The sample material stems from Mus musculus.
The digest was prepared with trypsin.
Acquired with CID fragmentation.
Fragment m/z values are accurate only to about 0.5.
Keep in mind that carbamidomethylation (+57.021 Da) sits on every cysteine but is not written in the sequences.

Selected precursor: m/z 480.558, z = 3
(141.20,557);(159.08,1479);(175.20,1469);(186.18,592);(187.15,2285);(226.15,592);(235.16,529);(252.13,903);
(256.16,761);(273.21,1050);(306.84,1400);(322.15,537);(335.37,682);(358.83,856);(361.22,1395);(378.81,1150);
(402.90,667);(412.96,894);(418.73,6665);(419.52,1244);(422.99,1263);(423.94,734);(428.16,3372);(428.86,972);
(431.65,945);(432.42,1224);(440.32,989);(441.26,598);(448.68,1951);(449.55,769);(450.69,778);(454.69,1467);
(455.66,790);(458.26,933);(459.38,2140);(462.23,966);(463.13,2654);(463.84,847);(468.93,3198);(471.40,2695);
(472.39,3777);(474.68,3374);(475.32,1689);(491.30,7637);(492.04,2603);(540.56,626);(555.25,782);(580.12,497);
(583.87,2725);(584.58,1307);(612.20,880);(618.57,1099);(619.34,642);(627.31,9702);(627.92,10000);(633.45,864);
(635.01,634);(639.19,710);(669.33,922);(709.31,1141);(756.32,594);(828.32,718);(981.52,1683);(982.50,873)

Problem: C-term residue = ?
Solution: Arginine, symbol R.

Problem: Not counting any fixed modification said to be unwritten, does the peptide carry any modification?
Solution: No reportable modification.

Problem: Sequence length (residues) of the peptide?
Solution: Residues: 15.

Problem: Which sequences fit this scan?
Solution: GESGKPGASGHNGER
Probability: 99%

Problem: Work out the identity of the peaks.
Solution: 175.20 (y1), 361.22 (y3), 475.32 (y4), 306.84 (y5++), 669.33 (y6), 335.37 (y6++), 756.32 (y7), 378.81 (y7++), 981.52 (y10), 491.30 (y10++), 555.25 (y11++), 583.87 (y12++), 627.31 (y13++), 418.73 (y13+++), 187.15 (b2), 459.38 (b5), 828.32 (b10), 540.56 (b12++), 633.45 (b14++), 458.26 (y4-NH3), 256.16 (b3-H2O), 159.08 (a2), 474.68 (parent-H2O+++), 982.50 (y10 iso1)

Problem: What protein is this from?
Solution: Collagen alpha-1(III) chain (Col3a1, P08121), residues 977 to 991.